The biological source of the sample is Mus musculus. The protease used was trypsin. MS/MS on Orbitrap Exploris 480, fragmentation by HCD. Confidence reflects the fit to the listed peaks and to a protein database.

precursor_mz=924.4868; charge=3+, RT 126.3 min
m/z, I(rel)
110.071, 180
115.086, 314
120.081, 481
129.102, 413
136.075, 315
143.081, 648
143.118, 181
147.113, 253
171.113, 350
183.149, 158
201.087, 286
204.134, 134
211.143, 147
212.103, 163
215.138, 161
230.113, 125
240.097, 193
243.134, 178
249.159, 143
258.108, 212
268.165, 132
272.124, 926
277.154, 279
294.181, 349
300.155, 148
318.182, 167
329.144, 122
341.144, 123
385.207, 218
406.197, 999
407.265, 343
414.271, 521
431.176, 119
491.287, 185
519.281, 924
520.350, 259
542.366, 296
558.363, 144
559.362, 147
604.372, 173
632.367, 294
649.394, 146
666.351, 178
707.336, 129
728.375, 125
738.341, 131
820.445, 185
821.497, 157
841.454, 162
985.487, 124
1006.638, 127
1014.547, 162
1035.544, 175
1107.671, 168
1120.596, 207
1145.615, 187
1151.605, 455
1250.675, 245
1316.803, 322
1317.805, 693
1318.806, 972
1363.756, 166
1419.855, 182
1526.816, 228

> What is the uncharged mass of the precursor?
It comes to 2770.439 Da, via (m/z − 1.00728) × 3.

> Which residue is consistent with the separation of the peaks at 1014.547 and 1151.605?
A gap of 137.058 fits histidine (H), residue mass 137.059.

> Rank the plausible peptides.
AAELFGLTAEEIYLVHDELDKPLGK
Chance of being right: 99%

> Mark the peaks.
110.071 (immonium H) | 115.086 (a2) | 120.081 (immonium F) | 129.102 (y1-18) | 136.075 (immonium Y) | 143.081 (b2) | 147.113 (y1) | 204.134 (y2) | 268.165 (int. PLG) | 272.124 (b3) | 318.182 (int. LFG) | 385.207 (b4) | 406.197 (int. EIY) | 414.271 (y4) | 431.176 (int. TAEE) | 519.281 (int. EIYL) | 542.366 (y5) | 1014.547 (y9) | 1035.544 (y18^2) | 1120.596 (y20^2) | 1151.605 (y10) | 1250.675 (y11) | 1363.756 (y12) | 1526.816 (y13)

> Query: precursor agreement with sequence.
m/z calculated: 924.4882. Resulting error: -1.6 ppm.

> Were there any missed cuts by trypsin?
None present.